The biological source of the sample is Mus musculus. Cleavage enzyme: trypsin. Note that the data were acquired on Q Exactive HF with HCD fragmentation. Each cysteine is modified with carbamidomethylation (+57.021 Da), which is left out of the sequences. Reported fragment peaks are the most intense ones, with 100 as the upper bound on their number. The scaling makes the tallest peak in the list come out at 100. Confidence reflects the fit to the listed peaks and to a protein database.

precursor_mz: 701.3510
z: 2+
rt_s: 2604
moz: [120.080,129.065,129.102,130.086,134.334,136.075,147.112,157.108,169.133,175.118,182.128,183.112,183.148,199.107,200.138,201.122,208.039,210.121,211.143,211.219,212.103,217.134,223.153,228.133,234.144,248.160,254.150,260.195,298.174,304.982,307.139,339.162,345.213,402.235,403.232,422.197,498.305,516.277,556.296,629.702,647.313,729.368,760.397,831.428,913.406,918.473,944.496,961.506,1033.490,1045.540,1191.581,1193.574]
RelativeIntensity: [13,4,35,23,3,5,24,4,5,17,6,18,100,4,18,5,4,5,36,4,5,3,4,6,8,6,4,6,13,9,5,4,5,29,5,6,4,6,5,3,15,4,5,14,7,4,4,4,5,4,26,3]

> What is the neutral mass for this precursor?
M = (m/z − 1.00728) × 2 = 1400.687 Da.

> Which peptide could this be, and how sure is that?
PISADSAIMNPASK
Estimated probability: 0.99

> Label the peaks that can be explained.
y1 = 147.11, y2 = 234.14, y4 = 402.24, y5 = 516.28, y6 = 647.31, y7 = 760.40, y8 = 831.43, y9 = 918.47, y10 = 1033.49, y12 = 1191.58, b2 = 211.14, b3 = 298.17, y1-H2O = 129.10, y1-NH3 = 130.09, a2 = 183.15, IS-H2O internal = 183.11, IS internal = 201.12, NP internal = 212.10

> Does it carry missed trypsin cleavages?
Missed cleavages: none.